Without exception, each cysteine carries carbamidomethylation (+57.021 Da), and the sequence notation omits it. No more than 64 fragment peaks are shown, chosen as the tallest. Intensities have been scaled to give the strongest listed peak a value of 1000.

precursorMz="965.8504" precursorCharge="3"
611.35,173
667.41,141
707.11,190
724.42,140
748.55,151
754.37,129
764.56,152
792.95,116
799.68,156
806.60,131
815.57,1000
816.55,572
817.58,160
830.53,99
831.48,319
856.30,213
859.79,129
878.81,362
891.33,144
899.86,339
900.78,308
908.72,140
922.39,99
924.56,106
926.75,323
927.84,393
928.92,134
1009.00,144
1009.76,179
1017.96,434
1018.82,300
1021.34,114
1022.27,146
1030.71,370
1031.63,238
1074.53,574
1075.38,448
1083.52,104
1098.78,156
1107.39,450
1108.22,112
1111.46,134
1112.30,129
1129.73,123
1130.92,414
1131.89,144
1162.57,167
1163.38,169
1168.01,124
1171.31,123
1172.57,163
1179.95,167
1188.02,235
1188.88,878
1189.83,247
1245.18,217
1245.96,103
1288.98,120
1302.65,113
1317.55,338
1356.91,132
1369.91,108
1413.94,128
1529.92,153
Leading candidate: DFGSIDILVHSLAN[+0.9840]GPEVSKPLLETSR
P(correct): 0.85
Modifications: deamidation on N14
Calculated monoisotopic mass: 2894.5026 Da
Precursor mass error: +9.3 ppm
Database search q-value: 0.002
Labelled peaks: y7 at 815.57, y9 at 1030.71, y10 at 1129.73, y13++ at 707.11, y17++ at 899.86, y19++ at 1017.96, y20++ at 1074.53, y21++ at 1130.92, y22++ at 1188.88, y22+++ at 792.95, y23++ at 1245.18, y24++ at 1288.98, y24+++ at 859.79, y26+++ at 927.84, b18-H2O++ at 924.56, y14++ or b22+++ at 764.56, y25+++ or b25+++ at 878.81, y25++ or b25++ at 1317.55, y7 M+1 at 816.55, y9 M+1 at 1031.63

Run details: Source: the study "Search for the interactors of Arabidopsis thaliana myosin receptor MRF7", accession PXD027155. Organism of origin: Arabidopsis thaliana. Protease used: trypsin. For these measurements the instrument was LTQ Orbitrap Velos and fragmentation was done by CID. Low-resolution MS/MS; allow 0.5 m/z on fragment masses.